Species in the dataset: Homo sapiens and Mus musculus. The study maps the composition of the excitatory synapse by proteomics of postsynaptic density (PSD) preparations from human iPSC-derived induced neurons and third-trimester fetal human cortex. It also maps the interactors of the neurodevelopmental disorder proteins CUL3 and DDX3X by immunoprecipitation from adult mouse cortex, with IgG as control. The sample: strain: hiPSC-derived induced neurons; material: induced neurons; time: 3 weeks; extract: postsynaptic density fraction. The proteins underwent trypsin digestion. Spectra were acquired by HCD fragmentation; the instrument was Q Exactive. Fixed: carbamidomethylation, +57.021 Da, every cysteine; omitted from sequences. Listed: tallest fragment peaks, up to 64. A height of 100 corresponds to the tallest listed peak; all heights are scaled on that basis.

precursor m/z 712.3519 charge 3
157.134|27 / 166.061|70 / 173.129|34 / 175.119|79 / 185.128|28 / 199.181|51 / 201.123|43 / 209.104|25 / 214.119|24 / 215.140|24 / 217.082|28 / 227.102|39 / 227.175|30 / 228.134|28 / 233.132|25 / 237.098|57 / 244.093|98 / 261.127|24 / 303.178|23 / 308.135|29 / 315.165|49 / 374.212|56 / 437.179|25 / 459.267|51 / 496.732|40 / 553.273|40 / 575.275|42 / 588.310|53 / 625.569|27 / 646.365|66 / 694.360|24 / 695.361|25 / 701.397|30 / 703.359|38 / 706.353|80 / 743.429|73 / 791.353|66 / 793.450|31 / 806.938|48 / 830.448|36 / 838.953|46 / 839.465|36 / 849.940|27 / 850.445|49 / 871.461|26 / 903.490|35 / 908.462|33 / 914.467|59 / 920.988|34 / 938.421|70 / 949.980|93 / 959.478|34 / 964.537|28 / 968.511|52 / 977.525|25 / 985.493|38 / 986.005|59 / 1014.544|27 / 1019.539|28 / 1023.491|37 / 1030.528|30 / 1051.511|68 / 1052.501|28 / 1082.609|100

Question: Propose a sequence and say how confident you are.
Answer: [Formyl]-HAAEVARDNLAEELEGVAGR
ID confidence: 85%

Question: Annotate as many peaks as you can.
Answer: 166.061 [b1], 175.119 [y1], 209.104 [a2], 228.134 [int GVA], 237.098 [b2], 303.178 [y3], 308.135 [b3], 437.179 [b4], 459.267 [y5], 496.732 [b9++], 553.273 [b10++], 588.310 [y6], 701.397 [y7], 706.353 [prec-H2O+++], 849.940 [y16++], 850.445 [y16++ isotope], 914.467 [y17++], 949.980 [y18++], 959.478 [y9], 985.493 [y19++]

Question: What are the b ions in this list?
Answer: b1, b2, b3, b4, b9 and b10.

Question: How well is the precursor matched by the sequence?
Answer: The calculated m/z comes out at 712.3540, for an error of -3.0 ppm.

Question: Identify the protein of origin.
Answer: Nestin (NES, P48681, Homo sapiens), residues 75 to 94.

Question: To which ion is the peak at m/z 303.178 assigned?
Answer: The annotation at m/z 303.178 is y3, which stands for the last 3 residues (AGR), charge 1+.